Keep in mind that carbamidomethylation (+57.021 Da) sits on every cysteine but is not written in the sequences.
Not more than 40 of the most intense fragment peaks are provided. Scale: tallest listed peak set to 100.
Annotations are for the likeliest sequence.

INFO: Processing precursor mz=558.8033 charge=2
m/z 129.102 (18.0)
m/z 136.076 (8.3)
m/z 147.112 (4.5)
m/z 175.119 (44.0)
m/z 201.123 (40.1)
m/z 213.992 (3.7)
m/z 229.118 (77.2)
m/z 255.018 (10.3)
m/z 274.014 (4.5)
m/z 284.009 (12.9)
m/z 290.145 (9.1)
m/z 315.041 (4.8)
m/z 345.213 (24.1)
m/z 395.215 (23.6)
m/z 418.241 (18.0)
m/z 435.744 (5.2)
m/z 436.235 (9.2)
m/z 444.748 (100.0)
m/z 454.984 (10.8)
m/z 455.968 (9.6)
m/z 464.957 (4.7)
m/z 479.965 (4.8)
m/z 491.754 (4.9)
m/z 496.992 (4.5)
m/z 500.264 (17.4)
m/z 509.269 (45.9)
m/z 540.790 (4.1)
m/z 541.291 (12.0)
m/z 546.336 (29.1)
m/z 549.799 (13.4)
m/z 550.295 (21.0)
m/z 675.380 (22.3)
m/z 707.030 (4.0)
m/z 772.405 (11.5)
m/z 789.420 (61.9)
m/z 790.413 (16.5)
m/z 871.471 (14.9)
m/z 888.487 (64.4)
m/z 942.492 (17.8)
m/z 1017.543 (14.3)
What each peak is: 175.119 [y1 +R]; 290.145 [y2 +D]; 418.241 [y3 +K]; 546.336 [y4 +K]; 675.380 [y5 +E]; 789.420 [y6 +N]; 395.215 [y6(2+)]; 888.487 [y7 +V]; 444.748 [y7(2+)]; 509.269 [y8(2+) +E]; 229.118 [b2 +VE]; 942.492 [b8]; 871.471 [y7-NH3]; 435.744 [y7-H2O(2+)]; 436.235 [y7-NH3(2+)]; 500.264 [y8-H2O(2+)]; 201.123 [a2]; 549.799 [precursor-H2O(2+)]; 550.295 [precursor-NH3(2+)]
Assignment: VEVNEKKDR
Reliability: 99%
Other contenders: none in contention
Elemental formula: C46H81N15O17
Precursor mass error: -1.3 ppm
Explained intensity: 77%
Bond coverage: 8 of 8
Protein: 60 kDa heat shock protein, mitochondrial (HSPD1, P10809)
Position in protein: 412-420
Order not shown by the fragments: none

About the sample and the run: The origin of the sample is Homo sapiens. These are HCD spectra.